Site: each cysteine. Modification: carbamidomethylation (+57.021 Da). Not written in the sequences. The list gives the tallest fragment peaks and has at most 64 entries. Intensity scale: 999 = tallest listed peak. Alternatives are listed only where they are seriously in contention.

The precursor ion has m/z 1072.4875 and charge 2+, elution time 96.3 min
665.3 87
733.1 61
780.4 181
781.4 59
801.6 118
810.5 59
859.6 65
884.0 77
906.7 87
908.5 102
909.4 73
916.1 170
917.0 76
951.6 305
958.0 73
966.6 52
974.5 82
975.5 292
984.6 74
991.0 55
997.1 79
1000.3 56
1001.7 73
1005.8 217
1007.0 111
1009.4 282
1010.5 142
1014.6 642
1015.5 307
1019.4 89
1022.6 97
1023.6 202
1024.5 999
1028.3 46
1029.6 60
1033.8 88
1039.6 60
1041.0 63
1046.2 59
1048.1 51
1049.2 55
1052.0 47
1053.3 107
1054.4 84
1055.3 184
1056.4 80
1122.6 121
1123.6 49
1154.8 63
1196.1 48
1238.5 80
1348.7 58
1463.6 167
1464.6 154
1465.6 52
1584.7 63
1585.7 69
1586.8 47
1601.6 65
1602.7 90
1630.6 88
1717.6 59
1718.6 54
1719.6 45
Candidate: ELALSS(ph)PEDLTQDFEELK, probability 0.80; or ELALS(ph)SPEDLTQDFEELK, probability 0.15
Localization is not certain.
From protein: Microtubule-associated protein 1A (Map1a, Q9QYR6)
Marked peaks under the best match:
951.6 → y(16)(2+)
1009.4 → y(8)
1023.6 → precursor-98(2+)
780.4 → y(6)
916.1 → y(15)(2+)
1463.6 → y(12)
1464.6 → y(12)+i
1010.5 → y(8)+i
1122.6 → y(9)
908.5 → y(7)
1630.6 → y(13)
665.3 → y(5)
909.4 → y(7)+i
1717.6 → y(14)
810.5 → y(14)-98(2+)
781.4 → y(6)+i
1348.7 → y(11)-18
1718.6 → y(14)+i
1123.6 → y(9)+i

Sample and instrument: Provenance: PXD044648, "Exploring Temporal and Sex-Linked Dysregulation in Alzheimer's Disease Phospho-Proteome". Sample from Mus musculus. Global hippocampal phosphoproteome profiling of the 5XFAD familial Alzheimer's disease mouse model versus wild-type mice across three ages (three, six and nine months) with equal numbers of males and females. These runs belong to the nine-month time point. Sample details: material: hippocampus; time: 9 months of age; extract: TiO2-enriched phosphopeptides. Enzymatic digestion was performed using trypsin. Instrument = LTQ Orbitrap Elite; fragmentation = CID. Low-resolution MS/MS; allow 0.5 m/z on fragment masses.